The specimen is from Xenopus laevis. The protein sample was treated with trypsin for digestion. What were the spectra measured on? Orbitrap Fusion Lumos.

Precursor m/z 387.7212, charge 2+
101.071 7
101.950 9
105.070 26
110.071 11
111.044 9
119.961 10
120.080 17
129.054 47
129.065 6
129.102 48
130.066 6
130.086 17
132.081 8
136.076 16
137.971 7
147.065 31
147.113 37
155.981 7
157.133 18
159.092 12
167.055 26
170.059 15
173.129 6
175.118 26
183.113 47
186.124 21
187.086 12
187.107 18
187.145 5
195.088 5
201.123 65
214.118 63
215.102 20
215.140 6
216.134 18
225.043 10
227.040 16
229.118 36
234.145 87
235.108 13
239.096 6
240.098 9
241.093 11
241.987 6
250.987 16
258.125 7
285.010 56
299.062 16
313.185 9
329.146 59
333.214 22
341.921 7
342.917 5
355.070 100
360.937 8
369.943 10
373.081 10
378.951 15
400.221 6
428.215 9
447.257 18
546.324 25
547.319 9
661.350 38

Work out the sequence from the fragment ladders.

Neutral mass 773.428 Da (precursor m/z 387.7212, 2+).

y ladder as read from the C-terminus, with water plus a proton (19.018) as the base:
y1 147.113: +128.095 = K
y2 234.145: +87.032 = S
y3 333.214: +99.069 = V
y4 447.257: +114.043 = N
y5 546.324: +99.067 = V
y6 661.350: +115.026 = D
Step from the last y ion to MH+: 113.09 = L/I

Match: LDVNVSK, calculated mass 773.428 Da. These steps cannot tell L from I.

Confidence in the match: 0.95
What each peak is:
234.145 y2+
201.123 a2+
329.146 int. DVN
129.102 y1-H2O+
661.350 y6+
147.113 y1+
229.118 b2+
546.324 y5+
333.214 y3+
447.257 y4+
216.134 y2-H2O+
130.086 y1-NH3+
313.185 int. VNV
428.215 int. DVNV
400.221 int. VNVS